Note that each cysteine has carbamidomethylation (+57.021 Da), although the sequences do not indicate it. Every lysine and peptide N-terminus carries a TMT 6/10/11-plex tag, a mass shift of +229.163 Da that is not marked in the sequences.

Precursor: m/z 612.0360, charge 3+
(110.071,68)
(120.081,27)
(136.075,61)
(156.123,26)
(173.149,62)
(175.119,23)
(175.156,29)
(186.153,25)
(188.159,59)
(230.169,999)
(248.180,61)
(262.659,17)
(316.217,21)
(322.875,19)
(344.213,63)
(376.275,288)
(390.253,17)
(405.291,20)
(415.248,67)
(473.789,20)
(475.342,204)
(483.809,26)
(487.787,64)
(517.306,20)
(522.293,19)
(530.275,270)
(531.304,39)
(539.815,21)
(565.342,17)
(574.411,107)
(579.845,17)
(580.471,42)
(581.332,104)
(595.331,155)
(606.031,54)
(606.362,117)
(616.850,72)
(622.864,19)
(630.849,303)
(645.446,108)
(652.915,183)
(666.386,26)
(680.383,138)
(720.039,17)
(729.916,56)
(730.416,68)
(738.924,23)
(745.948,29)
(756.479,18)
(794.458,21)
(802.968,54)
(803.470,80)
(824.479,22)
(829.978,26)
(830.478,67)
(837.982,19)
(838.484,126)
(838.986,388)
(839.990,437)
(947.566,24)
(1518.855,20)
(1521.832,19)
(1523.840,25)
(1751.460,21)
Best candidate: NADKSSQAVVK
P(correct): 0.99
Calculated mass: 1833.0928 Da
Explained intensity: 60%
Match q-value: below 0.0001
Source protein: Protein PRRC2C (Prrc2c, Q3TLH4)
Location: 1488-1498
Precursor neutral mass: 1833.086 Da
What each peak is:
(110.071,68) none
(120.081,27) none
(136.075,61) none
(156.123,26) none
(173.149,62) none
(175.119,23) none
(175.156,29) none
(186.153,25) none
(188.159,59) none
(230.169,999) whole tag
(248.180,61) none
(262.659,17) none
(316.217,21) a1
(322.875,19) none
(344.213,63) b1
(376.275,288) y1
(390.253,17) none
(405.291,20) none
(415.248,67) b2
(473.789,20) none
(475.342,204) y2
(483.809,26) none
(487.787,64) b5^2
(517.306,20) none
(522.293,19) b6-H2O^2
(530.275,270) b3
(531.304,39) b6^2
(539.815,21) none
(565.342,17) none
(574.411,107) y3
(579.845,17) none
(580.471,42) none
(581.332,104) none
(595.331,155) b7^2
(606.031,54) precursor-H2O^3
(606.362,117) precursor-NH3^3
(616.850,72) none
(622.864,19) none
(630.849,303) b8^2
(645.446,108) y4
(652.915,183) y8^2
(666.386,26) none
(680.383,138) b9^2
(720.039,17) none
(729.916,56) b10^2
(730.416,68) b10^2 M+1
(738.924,23) none
(745.948,29) y10^2
(756.479,18) y5-NH3
(794.458,21) none
(802.968,54) none
(803.470,80) none
(824.479,22) none
(829.978,26) none
(830.478,67) none
(837.982,19) none
(838.484,126) none
(838.986,388) none
(839.990,437) none
(947.566,24) y7
(1518.855,20) none
(1521.832,19) none
(1523.840,25) none
(1751.460,21) none

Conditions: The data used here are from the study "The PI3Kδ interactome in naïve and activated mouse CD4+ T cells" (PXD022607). Sample origin: Mus musculus. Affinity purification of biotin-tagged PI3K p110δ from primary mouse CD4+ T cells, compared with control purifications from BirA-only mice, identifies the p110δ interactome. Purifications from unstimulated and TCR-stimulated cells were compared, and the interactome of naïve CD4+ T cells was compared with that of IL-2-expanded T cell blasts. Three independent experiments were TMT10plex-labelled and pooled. Recorded for this sample: material: CD4+ T cell blasts; extract: streptavidin affinity purification; mixed: p110δ-AviTag vs control pull-down, unstimulated vs TCR-stimulated. Enzymatic digestion was performed using trypsin. Precursors were fragmented using HCD; instrument: Q Exactive Plus.